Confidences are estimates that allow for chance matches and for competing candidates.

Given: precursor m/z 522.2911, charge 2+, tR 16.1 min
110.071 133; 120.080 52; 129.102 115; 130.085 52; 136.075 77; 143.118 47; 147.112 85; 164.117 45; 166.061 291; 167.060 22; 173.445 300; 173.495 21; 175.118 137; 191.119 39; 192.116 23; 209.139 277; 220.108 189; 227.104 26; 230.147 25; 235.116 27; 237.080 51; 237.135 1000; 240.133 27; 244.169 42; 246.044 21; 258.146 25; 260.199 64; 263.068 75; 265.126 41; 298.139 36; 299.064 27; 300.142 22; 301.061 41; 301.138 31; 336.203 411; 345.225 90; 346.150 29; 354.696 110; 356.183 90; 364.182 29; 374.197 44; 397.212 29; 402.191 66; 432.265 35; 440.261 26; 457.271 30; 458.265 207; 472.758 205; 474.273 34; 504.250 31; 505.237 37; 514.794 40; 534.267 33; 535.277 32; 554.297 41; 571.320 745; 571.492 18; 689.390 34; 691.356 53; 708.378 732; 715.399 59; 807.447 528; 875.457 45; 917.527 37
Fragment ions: 237.135 (b2) | 571.320 (y5) | 708.378 (y6) | 807.447 (y7) | 336.203 (b3) | 209.139 (a2) | 472.758 (y8++) | 175.118 (y1) | 110.071 (immonium H) | 354.696 (y6++) | 345.225 (y3) | 691.356 (y6-NH3) | 374.197 (int(HVH)) | 554.297 (y5-NH3) | 298.139 (int(PEA)) | 227.104 (int(PE))
Proposed peptide: VHVHPEAVR - near certain
Matched intensity: 62% | Organism: Fusobacterium nucleatum | Residues the ladder does not order: P5-E6, A7-V8

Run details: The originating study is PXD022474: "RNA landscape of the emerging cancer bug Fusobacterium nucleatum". Sample: Fusobacterium nucleatum subsp. nucleatum ATCC 23726. The study maps the RNA landscape of Fusobacterium nucleatum and tests the regulatory sRNA FoxI by proteomics. Total protein or outer membrane fractions were analysed from bacteria carrying an empty vector, a FoxI overexpression plasmid, or a plasmid expressing the mutant FoxI-3C, with a gel region of interest analysed. Recorded for this sample: strain: ATCC 23726. Enzyme: trypsin. Mass spectrometer: Orbitrap Fusion. Fragmentation method: HCD.